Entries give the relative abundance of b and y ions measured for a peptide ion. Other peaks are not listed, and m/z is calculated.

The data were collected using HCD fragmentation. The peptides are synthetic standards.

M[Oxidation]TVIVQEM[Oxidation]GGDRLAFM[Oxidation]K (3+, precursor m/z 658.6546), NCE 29
[147.113,10] [y1]
[249.090,59] [b2]
[294.148,9] [y2]
[348.159,38] [b3]
[391.223,4] [y6^2]
[441.217,7] [y3]
[461.243,9] [b4]
[505.758,3] [y9^2]
[512.254,3] [y4]
[579.276,7] [y10^2]
[643.797,21] [y11^2]
[707.826,44] [y12^2]
[757.361,93] [y13^2]
[781.439,5] [y6]
[813.903,100] [y14^2]
[863.437,48] [y15^2]
[913.961,13] [y16^2]
[1010.509,5] [y9]
[1157.544,3] [y10]
[1286.587,4] [y11]
[1414.645,3] [y12]

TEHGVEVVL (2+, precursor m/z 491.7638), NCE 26
[132.102,34] [y1]
[231.170,17] [y2]
[327.148,2] [b6^2]
[368.156,2] [b3]
[376.682,9] [b7^2]
[425.178,2] [b4]
[426.217,3] [b8^2]
[524.246,7] [b5]
[653.289,27] [b6]
[752.357,100] [b7]
[851.426,37] [b8]

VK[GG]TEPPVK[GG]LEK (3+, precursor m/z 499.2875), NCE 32
[147.113,27] [y1]
[276.155,21] [y2]
[286.656,8] [b4^2]
[316.192,3] [y4^2]
[335.182,33] [b5^2]
[342.214,27] [b2]
[383.708,6] [b6^2]
[389.239,39] [y3]
[414.253,26] [y6^2]
[443.261,15] [b3]
[462.779,87] [y7^2]
[527.301,1] [y8^2]
[572.304,100] [b4]
[631.377,97] [y4]
[669.357,45] [b5]
[698.893,1] [y10^2]
[730.446,42] [y5]
[766.409,2] [b6]
[827.499,66] [y6]
[865.478,7] [b7]
[924.551,18] [y7]
[1154.642,1] [y9]

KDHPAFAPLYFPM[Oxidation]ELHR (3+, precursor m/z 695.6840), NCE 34
[175.119,53] [y1]
[239.624,1] [b4^2]
[244.129,4] [b2]
[275.143,3] [b5^2]
[312.178,11] [y2]
[348.677,6] [b6^2]
[351.174,4] [y5^2]
[381.188,17] [b3]
[384.195,20] [b7^2]
[399.700,83] [y6^2]
[425.262,17] [y3]
[432.722,44] [b8^2]
[473.234,14] [y7^2]
[478.241,4] [b4]
[489.264,19] [b9^2]
[549.278,7] [b5]
[554.305,20] [y4]
[570.795,10] [b10^2]
[644.330,3] [b11^2]
[695.353,96] [y11^2]
[696.346,43] [b6]
[701.340,14] [y5]
[767.383,44] [b7]
[798.393,100] [y6]
[864.436,9] [b8]
[945.461,26] [y7]
[977.520,40] [b9]
[1108.524,14] [y8]
[1140.584,26] [b10]
[1221.609,3] [y9]
[1287.652,6] [b11]
[1318.661,4] [y10]

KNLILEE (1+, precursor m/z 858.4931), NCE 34
[148.060,3] [y1]
[243.145,37] [b2]
[277.103,8] [y2]
[356.229,97] [b3]
[390.187,9] [y3]
[469.313,100] [b4]
[503.271,3] [y4]
[582.397,36] [b5]
[616.355,2] [y5]
[711.440,16] [b6]

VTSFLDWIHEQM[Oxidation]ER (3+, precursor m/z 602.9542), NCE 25
[201.123,16] [b2]
[423.182,1] [y6^2]
[479.724,2] [y7^2]
[572.764,6] [y8^2]
[579.255,1] [y4]
[630.277,14] [y9^2]
[686.819,22] [y10^2]
[708.298,3] [y5]
[760.354,17] [y11^2]
[803.870,100] [y12^2]
[845.357,9] [y6]
[854.393,34] [y13^2]
[958.441,2] [y7]

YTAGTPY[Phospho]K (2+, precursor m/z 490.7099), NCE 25
[147.113,1] [y1]
[265.118,38] [b2]
[390.142,1] [y2]
[393.177,1] [b4]
[409.178,4] [y7^2]
[487.195,39] [y3]
[588.243,9] [y4]
[645.264,28] [y5]
[716.302,100] [y6]
[817.349,24] [y7]

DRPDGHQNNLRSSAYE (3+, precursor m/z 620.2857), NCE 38
[148.060,97] [y1]
[272.135,31] [b2]
[311.124,48] [y2]
[339.651,24] [b6^2]
[369.188,16] [b3]
[403.681,32] [b7^2]
[460.702,18] [b8^2]
[484.215,100] [b4]
[517.724,19] [b9^2]
[541.237,61] [b5]
[574.266,5] [b10^2]
[652.316,7] [b11^2]
[678.295,68] [b6]
[688.321,3] [y12^2]
[695.832,5] [b12^2]
[712.326,13] [y6]
[739.348,39] [b13^2]
[774.867,61] [b14^2]
[794.361,2] [y14^2]
[806.354,4] [b7]
[825.410,15] [y7]
[856.398,12] [b15^2]
[920.397,3] [b8]
[939.453,18] [y8]
[1034.440,2] [b9]
[1053.496,34] [y9]
[1147.524,3] [b10]
[1181.555,13] [y10]